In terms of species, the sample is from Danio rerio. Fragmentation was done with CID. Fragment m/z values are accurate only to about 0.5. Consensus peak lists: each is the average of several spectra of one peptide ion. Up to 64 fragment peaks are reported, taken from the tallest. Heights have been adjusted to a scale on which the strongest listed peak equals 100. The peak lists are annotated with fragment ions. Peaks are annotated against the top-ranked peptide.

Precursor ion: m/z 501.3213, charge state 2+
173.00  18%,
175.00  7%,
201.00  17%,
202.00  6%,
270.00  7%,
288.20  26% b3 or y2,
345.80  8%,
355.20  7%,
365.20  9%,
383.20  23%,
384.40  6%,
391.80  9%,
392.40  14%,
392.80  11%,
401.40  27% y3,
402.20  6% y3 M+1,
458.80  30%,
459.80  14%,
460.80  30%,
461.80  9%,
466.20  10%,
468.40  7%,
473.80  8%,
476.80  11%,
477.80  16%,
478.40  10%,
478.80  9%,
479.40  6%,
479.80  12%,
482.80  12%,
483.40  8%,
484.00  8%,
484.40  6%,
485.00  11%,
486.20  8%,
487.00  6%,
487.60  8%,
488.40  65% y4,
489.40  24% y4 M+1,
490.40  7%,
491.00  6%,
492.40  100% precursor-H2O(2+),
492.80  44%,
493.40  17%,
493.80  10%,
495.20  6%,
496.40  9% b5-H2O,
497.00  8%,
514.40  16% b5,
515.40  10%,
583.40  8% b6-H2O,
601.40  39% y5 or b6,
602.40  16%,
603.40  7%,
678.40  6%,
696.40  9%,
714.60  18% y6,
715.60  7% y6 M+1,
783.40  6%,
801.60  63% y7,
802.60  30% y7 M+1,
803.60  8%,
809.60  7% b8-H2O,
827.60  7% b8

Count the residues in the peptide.
9 residues.

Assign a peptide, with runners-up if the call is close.
1) SLSLLSLLR (99%)

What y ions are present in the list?
y3, y4, y6 and y7.

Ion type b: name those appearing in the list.
b5 and b8.

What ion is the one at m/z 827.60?
You are looking at b8 at m/z 827.60, which corresponds to the first 8 residues (SLSLLSLL), charge 1+.

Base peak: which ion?
mz=492.40; ion=precursor-H2O(2+); description=the whole peptide after loss of water